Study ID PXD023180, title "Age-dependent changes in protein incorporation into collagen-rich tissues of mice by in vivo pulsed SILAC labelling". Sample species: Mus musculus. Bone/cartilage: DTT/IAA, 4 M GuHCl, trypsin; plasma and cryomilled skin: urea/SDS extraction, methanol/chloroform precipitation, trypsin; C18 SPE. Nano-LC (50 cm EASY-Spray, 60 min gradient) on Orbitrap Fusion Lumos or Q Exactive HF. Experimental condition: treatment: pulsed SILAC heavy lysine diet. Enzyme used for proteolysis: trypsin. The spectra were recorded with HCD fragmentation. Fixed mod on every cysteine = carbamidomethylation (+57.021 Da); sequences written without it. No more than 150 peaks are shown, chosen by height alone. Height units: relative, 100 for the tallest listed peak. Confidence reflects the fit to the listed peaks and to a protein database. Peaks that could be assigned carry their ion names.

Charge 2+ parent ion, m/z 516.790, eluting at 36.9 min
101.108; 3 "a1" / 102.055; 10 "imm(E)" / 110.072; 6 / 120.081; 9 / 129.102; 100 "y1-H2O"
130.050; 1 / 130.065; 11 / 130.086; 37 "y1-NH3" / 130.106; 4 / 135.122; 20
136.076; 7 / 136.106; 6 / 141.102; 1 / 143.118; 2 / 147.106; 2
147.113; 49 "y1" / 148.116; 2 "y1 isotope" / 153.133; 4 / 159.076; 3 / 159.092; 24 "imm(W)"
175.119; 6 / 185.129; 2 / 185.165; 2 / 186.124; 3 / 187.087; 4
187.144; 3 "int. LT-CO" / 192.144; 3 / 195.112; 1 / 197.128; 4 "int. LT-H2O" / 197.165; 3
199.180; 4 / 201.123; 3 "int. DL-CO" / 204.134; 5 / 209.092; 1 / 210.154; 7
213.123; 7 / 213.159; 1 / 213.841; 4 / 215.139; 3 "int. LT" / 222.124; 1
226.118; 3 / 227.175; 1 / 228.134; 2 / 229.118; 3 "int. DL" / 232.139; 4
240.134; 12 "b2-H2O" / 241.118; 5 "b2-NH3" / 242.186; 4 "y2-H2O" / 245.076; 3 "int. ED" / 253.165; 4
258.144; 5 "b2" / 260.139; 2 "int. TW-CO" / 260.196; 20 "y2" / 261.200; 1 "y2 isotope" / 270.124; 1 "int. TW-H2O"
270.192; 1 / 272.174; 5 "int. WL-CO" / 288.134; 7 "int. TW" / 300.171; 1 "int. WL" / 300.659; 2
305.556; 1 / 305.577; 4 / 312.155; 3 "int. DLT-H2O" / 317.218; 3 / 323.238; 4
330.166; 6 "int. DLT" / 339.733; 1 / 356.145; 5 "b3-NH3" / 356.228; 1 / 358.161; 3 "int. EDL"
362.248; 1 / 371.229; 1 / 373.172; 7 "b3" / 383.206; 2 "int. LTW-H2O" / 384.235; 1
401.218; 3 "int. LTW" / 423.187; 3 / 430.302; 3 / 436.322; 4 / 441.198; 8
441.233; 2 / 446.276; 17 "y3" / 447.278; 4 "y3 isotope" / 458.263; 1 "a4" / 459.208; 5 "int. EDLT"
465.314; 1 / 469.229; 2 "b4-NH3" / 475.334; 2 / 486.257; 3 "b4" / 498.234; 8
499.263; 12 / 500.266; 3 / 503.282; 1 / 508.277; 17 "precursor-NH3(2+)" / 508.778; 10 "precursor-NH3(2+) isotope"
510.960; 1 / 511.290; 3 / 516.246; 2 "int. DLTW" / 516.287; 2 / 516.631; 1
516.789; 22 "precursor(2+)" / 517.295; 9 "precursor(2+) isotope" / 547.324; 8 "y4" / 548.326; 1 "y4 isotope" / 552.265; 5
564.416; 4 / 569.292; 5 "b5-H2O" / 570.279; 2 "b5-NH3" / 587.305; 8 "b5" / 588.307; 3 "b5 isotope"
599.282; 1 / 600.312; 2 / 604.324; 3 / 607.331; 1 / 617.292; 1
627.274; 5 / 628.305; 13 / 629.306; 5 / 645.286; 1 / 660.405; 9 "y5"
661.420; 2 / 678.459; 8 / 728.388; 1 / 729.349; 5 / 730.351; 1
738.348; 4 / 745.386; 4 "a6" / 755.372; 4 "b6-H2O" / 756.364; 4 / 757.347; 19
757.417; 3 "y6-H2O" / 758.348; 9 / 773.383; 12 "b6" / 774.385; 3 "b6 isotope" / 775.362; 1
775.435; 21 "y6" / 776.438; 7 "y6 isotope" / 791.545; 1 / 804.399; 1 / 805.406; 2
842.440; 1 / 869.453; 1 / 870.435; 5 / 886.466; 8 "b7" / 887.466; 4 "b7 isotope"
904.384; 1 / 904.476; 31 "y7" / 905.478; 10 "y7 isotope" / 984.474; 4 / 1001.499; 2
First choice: KEDLTWLK (very strong, 99%)
Modifications: none
Matched intensity: 63%
Protein match: Nebulin (Neb, A0A571BF58)